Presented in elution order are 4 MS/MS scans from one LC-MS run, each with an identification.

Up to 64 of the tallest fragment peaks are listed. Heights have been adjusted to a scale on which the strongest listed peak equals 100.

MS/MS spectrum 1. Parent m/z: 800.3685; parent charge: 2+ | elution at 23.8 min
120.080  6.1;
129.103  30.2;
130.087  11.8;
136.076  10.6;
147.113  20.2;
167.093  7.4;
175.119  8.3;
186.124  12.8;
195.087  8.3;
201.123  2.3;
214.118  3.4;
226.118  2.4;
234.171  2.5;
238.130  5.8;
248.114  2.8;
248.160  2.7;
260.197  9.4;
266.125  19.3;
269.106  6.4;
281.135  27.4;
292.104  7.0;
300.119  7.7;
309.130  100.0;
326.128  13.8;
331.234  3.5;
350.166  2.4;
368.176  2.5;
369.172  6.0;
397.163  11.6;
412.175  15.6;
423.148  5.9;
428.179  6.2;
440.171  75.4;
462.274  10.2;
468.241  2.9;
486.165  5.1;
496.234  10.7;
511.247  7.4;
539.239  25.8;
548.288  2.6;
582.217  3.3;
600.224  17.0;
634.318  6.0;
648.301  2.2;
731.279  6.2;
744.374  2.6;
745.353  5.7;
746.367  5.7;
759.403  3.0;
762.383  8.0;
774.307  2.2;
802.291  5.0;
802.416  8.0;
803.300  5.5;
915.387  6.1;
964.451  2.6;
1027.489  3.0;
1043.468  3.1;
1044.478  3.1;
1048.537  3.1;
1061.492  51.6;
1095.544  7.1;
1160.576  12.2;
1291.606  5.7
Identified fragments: {"y1-H2O": 129.103, "y1-NH3": 130.087, "y1": 147.113, "internal GH-CO": 167.093, "internal GH": 195.087, "y2": 260.197, "internal HM": 269.106, "a3": 281.135, "internal PSD": 300.119, "b3": 309.130, "internal GHM": 326.128, "y3": 331.234, "internal HMV": 368.176, "a4": 412.175, "internal PSDQ": 428.179, "b4": 440.171, "y4": 462.274, "a5": 511.247, "b5": 539.239, "internal PSDQGD": 600.224, "y6": 634.318, "y7-H2O": 744.374, "y7-NH3": 745.353, "y7": 762.383, "y10": 1061.492, "y12": 1291.606}
Plausible peptides:
- (+43.01)-AGHMVPSDQGDMALK | confident
Modifications: carbamylation on the N-terminus; Elemental formula: C65H106N20O23S2; Share of listed intensity explained: 69%

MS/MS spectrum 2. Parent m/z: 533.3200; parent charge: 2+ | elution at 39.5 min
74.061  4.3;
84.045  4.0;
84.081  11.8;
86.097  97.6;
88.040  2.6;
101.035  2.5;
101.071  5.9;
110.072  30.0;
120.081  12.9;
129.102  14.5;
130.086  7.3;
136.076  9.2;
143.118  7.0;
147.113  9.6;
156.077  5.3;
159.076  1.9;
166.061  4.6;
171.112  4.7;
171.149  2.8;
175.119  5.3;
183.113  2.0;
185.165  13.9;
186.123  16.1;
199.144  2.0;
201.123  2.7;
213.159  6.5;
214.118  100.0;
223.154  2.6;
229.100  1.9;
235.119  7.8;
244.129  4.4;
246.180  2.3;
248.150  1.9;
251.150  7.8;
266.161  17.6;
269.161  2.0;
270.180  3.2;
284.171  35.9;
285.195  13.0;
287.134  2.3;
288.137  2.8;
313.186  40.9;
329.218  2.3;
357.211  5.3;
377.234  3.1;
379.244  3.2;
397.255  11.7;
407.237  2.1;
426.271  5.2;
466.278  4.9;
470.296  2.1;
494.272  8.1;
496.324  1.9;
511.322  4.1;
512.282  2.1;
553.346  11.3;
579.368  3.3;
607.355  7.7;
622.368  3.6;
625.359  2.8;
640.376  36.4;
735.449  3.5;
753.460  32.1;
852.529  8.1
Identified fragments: {"imm K-NH3": 84.081, "imm L/I": 86.097, "b1": 101.035, "imm H": 110.072, "y1-H2O": 129.102, "y1-NH3": 130.086, "y1": 147.113, "internal LS-H2O": 183.113, "internal LV-CO": 185.165, "a2": 186.123, "internal LS": 201.123, "internal LV": 213.159, "b2": 214.118, "internal LH-CO": 223.154, "internal SGV": 244.129, "internal LH": 251.150, "y2-H2O": 266.161, "internal GVL": 270.180, "y2": 284.171, "a3": 285.195, "b3": 313.186, "internal VLSG": 357.211, "y7^2+": 377.234, "y3-H2O": 379.244, "y3": 397.255, "internal GVLH": 407.237, "b4": 426.271, "y4": 496.324, "y5": 553.346, "y6-H2O": 622.368, "y6": 640.376, "y7-H2O": 735.449, "y7": 753.460, "y8": 852.529}
Plausible peptides:
- (+43.01)-GLVLSGVLHK | probable
Modifications: carbamylation on the N-terminus; Elemental formula: C48H84N14O13; Share of listed intensity explained: 81%

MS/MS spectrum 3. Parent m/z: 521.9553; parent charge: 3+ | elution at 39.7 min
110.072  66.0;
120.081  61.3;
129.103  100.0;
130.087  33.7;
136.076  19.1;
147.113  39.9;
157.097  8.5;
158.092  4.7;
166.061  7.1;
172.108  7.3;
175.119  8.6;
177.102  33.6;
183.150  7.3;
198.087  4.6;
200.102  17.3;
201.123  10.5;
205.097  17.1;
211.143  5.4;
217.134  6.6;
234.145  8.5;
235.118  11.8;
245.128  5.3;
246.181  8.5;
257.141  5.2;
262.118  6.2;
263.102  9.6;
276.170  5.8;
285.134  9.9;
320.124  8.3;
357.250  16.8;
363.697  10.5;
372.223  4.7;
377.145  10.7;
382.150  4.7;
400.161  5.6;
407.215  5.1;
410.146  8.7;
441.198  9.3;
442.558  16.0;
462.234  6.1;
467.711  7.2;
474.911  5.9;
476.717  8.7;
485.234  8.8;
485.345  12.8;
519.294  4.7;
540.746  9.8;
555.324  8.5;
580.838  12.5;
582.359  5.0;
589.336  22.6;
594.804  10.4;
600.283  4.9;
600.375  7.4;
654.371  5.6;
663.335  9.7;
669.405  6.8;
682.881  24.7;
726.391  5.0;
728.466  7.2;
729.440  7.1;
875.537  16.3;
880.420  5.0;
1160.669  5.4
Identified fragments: {"imm F": 120.081, "y1-H2O": 129.103, "y1-NH3": 130.087, "y1": 147.113, "a2": 172.108, "b2": 200.102, "internal GFG": 262.118, "internal FGD": 320.124, "y3": 357.250, "internal KDK": 372.223, "internal GFGD": 377.145, "y4": 485.345, "internal FKDK": 519.294, "y10^2+": 580.838, "y5-H2O": 582.359, "y5": 600.375, "y11^2+": 654.371, "y12^2+": 682.881, "y6": 728.466, "y7": 875.537, "y10": 1160.669}
Plausible peptides:
- (+43.01)-GVGFGDIFKDKPIK | confident
Modifications: carbamylation on the N-terminus; Elemental formula: C73H114N18O20; Share of listed intensity explained: 48%

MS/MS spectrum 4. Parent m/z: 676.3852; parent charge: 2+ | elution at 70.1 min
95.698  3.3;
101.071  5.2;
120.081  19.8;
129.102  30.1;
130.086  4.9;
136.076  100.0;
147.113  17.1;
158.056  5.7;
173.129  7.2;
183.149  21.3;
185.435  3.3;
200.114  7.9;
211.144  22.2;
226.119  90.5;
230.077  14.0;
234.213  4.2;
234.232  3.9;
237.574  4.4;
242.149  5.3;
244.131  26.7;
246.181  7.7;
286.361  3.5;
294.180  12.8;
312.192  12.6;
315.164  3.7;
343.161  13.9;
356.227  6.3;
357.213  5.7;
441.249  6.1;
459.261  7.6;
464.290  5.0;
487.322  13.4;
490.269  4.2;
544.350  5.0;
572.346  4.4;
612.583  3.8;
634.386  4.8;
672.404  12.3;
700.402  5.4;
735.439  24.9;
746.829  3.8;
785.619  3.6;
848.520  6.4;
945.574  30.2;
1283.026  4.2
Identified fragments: {"imm Q": 101.071, "imm F": 120.081, "y1-H2O": 129.102, "y1-NH3": 130.086, "imm Y": 136.076, "y1": 147.113, "internal PL-CO": 183.149, "internal PL": 211.144, "b2-H2O": 226.119, "internal IQ": 242.149, "b2": 244.131, "y2": 246.181, "internal PLT-H2O": 294.180, "internal PLT": 312.192, "y3-H2O": 356.227, "y3-NH3": 357.213, "internal PLTF": 459.261, "y8-H2O^2+": 464.290, "y4": 487.322, "internal PLTFI": 572.346, "y5": 634.386, "internal PLTFIQ": 700.402, "y6": 735.439, "y7": 848.520, "y8": 945.574}
Plausible peptides:
- (+43.01)-SLYPLTFIQVK | confident
Modifications: carbamylation on the N-terminus; Elemental formula: C65H102N14O17; Share of listed intensity explained: 81%

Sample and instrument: The sample derives from Homo sapiens. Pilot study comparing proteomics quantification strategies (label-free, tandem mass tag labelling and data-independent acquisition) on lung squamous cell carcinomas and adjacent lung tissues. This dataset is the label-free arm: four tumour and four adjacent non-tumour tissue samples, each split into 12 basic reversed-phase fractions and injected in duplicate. Conditions of this sample: material: lung tissue; clinical group: lung squamous cell carcinoma tumor; method: label-free LC-MS/MS, Q Exactive, basic reversed-phase fractionation; fraction: bRPLC fraction 06. The protease used was trypsin. Fragmentation used: HCD.